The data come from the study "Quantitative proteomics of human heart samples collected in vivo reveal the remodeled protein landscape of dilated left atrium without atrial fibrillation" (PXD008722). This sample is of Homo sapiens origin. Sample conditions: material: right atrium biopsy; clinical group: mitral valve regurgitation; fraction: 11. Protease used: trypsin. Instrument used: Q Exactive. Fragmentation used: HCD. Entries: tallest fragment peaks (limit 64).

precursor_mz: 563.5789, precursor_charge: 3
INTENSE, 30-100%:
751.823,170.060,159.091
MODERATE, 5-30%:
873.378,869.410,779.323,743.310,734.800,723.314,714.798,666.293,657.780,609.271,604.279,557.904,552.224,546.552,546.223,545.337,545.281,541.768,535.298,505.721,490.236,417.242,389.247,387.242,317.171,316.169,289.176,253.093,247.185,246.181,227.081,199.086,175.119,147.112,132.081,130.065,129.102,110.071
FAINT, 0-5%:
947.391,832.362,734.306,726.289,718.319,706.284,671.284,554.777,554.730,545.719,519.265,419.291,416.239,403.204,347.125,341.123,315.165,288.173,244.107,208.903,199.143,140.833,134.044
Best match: WGNNNRDNNNSNNR
Confidence: 0.99
Other contenders: nothing close
Chemical formula: C64H97N29O26; Monoisotopic mass: 1687.7160 Da; Error: -0.6 ppm; Share of listed intensity explained: 46%; Backbone bonds with an ion: 11 of 13; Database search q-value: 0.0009; Protein match: Heterogeneous nuclear ribonucleoprotein U-like protein 1 (HNRNPUL1, Q9BUJ2); Position in protein: 672-685; Taxon: Homo sapiens; Order not fixed by the main ion series: N5-R6
Fragment assignments: 159.091 -> imm W, 175.119 -> y1, 244.107 -> b2, 341.123 -> b3-NH3, 403.204 -> y3, 490.236 -> y4, 557.904 -> prec-NH3 3+, 604.279 -> y5, 609.271 -> y10 2+, 657.780 -> y11-NH3 2+, 666.293 -> y11 2+, 714.798 -> y12-NH3 2+, 718.319 -> y6, 723.314 -> y12 2+, 743.310 -> y13-NH3 2+, 751.823 -> y13 2+, 832.362 -> y7, 947.391 -> y8